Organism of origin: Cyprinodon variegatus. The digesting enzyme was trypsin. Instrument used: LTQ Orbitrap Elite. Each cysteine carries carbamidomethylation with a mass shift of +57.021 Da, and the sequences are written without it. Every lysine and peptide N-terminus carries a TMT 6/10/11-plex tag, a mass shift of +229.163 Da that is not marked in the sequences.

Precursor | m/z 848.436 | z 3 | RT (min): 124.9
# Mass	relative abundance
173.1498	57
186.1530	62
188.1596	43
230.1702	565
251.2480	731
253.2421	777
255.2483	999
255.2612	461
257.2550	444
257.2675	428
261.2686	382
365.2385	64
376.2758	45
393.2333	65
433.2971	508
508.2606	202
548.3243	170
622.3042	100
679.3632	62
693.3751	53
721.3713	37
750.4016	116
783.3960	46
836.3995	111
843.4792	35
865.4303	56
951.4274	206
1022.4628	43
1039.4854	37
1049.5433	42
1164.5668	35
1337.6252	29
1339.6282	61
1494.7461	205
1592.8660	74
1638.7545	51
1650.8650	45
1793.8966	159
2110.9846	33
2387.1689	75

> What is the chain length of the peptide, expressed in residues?
17 residues.

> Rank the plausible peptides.
YDNVDDAKDALDAMN(deam)GK [very strong]

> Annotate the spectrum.
mz,ion
230.1702,tag ion
365.2385,a1
376.2758,y1
393.2333,b1
433.2971,y2
508.2606,b2
548.3243,y3
622.3042,b3
679.3632,y4
693.3751,a4
721.3713,b4
750.4016,y5
783.3960,b10 2+
836.3995,b5
865.4303,y6
951.4274,b6
1022.4628,b7
1049.5433,y8
1164.5668,y9
1494.7461,b9
1592.8660,y11
1793.8966,b12
2110.9846,b15

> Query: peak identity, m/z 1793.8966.
Peak at m/z 1793.8966, assigned b12: the first 12 residues (YDNVDDAKDALD), charge 1+.

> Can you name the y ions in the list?
y1, y2, y3, y4, y5, y6, y8, y9 and y11.

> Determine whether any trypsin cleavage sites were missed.
Total missed: 1 (after K8).